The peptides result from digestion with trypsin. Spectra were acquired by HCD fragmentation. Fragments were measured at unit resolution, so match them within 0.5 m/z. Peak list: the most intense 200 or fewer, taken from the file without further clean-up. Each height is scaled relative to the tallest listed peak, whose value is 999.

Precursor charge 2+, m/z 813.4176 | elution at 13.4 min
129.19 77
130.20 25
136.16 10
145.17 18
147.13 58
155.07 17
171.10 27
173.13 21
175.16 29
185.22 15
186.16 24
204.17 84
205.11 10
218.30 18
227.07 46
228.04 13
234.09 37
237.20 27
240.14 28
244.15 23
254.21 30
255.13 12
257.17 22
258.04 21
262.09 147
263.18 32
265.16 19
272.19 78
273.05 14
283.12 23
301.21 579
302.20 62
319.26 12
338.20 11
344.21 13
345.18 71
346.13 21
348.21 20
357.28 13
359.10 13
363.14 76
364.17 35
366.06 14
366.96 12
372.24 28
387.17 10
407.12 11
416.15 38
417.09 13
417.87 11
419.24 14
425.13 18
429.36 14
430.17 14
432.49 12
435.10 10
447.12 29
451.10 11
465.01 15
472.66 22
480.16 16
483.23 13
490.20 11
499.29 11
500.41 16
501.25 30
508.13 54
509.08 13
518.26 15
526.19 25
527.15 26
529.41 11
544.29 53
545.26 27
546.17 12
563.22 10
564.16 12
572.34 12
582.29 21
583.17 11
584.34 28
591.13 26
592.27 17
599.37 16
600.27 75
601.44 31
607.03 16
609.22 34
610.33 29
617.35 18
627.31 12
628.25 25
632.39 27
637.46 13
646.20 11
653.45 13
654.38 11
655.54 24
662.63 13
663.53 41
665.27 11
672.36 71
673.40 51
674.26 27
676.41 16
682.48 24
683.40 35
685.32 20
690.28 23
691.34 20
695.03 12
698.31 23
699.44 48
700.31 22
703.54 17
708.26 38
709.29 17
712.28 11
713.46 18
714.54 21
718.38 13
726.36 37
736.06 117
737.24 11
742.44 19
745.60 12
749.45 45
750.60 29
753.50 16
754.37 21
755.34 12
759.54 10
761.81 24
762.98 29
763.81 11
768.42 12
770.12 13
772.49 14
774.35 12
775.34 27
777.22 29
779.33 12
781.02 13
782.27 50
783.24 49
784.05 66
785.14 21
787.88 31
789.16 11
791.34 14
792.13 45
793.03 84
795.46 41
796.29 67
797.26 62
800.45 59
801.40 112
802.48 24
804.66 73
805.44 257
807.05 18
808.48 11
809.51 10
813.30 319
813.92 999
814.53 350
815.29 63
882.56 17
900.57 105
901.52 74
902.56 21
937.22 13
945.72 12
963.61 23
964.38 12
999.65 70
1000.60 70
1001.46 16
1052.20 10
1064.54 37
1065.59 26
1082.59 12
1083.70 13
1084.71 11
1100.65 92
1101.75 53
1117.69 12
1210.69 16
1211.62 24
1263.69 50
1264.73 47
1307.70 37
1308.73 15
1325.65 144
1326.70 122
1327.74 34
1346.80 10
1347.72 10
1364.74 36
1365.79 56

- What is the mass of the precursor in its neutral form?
  1624.821 Da = 2 × (m/z − 1.00728).

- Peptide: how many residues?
  14 residues long.

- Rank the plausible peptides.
  TC[Carbamidomethyl]TYTVVEKKDPGK
Probability: 99%

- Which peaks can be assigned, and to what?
  301.21 = y3+, 262.09 = b2+, 1325.65 = b11+, 1326.70 = b11+ 13C, 801.40 = y7+, 900.57 = y8+, 1100.65 = y10+, 204.17 = y2+, 129.19 = y1-H2O+, 363.14 = b3+, 901.52 = y8+ 13C, 804.66 = precursor-H2O++, 345.18 = b3-H2O+, 672.36 = y6+, 999.65 = y9+, 147.13 = y1+, 508.13 = b4-H2O+, 1101.75 = y10+ 13C, 544.29 = y5+, 1263.69 = y11+, 1264.73 = y11+ 13C, 416.15 = y4+, 708.26 = b6-H2O+, 234.09 = a2+, 1307.70 = b11-H2O+, 1064.54 = b9-H2O+, 726.36 = b6+, 1364.74 = y12+, 609.22 = b5-H2O+, 526.19 = b4+, 802.48 = y7+ 13C, 186.16 = y2-H2O+, 698.31 = a6+, 244.15 = b2-H2O+, 882.56 = y8-H2O+, 709.29 = b6-H2O+ 13C, 1210.69 = b10+, 1308.73 = b11-H2O+ 13C, 509.08 = b4-H2O+ 13C, 417.09 = y4+ 13C, 627.31 = b5+

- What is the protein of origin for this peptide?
  Beta-microseminoprotein (MSMB, O02826), residues 89 to 102; the same sequence is also encoded elsewhere (other genes: 2).

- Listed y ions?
  y1, y2, y3, y4, y5, y6, y7, y8, y9, y10, y11 and y12.